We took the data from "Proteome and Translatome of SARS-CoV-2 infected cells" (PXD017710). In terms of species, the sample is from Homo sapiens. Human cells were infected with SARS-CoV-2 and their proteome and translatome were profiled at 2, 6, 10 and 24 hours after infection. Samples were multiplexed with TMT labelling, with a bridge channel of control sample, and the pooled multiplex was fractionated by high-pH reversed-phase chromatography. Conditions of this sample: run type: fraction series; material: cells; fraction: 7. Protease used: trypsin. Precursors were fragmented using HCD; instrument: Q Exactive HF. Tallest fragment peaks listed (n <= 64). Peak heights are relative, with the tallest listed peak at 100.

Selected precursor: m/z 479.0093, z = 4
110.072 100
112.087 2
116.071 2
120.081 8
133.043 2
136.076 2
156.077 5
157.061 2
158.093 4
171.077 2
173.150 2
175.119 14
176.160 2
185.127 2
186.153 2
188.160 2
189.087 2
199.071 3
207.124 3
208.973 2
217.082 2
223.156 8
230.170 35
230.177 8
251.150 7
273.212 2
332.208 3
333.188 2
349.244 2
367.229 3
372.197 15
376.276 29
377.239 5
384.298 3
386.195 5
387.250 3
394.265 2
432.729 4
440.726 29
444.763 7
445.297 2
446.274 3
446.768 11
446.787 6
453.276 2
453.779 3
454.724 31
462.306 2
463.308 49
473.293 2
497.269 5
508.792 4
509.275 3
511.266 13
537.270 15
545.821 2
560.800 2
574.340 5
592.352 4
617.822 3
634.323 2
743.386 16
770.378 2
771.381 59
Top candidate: [+229.1629]-FC[+57.0215]PHHLVNSESK[+229.1629], 99%
Elemental formula: C79[13C]8H135N21[15N]2O23S
Calculated monoisotopic mass: 1912.0031 Da
Mass error: +2.6 ppm
Cleavages seen: 11 of 11
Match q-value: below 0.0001
Protein's organism: Homo sapiens
Residues whose order the peaks leave open: none
What each peak is:
376.276,y1+
463.308,y2+
592.352,y3+
377.239,b1+
537.270,b2+
634.323,b3+
771.381,b4+
386.195,b4++
454.724,b5++
511.266,b6++
560.800,b7++
617.822,b8++
445.297,y2-H2O+
223.156,y2-H2O++
574.340,y3-H2O+
349.244,a1+
509.275,a2+
743.386,a4+
189.087,int SE-CO
199.071,int SE-H2O
217.082,int SE
251.150,int HL
110.072,H immonium
120.081,F immonium
133.043,C(cam) immonium
230.170,whole tag